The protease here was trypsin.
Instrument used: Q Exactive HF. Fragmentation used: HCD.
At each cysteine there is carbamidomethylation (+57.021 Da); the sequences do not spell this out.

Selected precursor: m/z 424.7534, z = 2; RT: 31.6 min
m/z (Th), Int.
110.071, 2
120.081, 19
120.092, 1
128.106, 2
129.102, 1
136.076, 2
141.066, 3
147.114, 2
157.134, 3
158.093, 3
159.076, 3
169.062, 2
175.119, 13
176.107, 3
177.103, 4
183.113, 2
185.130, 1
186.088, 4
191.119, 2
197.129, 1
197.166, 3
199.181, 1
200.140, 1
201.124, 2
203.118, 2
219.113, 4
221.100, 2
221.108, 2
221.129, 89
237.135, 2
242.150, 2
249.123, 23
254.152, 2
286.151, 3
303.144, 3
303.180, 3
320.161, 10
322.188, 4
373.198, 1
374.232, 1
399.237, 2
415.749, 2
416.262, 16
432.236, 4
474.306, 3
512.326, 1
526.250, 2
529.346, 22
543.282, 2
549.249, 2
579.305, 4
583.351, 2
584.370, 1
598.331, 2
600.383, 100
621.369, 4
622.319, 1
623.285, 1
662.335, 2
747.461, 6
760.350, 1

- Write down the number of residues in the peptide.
  7 residues in total.

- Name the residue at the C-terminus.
  The residue is arginine (R).

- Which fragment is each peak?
  120.08: Imm-F, 157.13: internal AI-CO, 158.09: y1-NH3, 175.12: y1, 185.13: internal AI, 191.12: internal FA-CO, 219.11: internal FA, 221.13: a2, 242.15: internal LQ, 249.12: b2, 286.15: y2-NH3, 303.18: y2, 320.16: b3, 374.23: y6 2+, 399.24: y3-NH3, 415.75: precursor-H2O 2+, 416.26: y3, 529.35: y4, 583.35: y5-NH3, 600.38: y5

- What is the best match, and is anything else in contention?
  1. TFAILQR | 0.99

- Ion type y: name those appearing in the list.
  y1, y2, y3, y4, y5 and y6.

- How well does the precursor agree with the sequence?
  The calculated m/z equals 424.7531; accordingly, the error equals +0.8 ppm.

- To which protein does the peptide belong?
  Fringe-like glycosyltransferase domain-containing protein (F2P81_016770, A0A6A4SBM3), residues 1396 to 1402 (other genes whose proteins hold it: 2).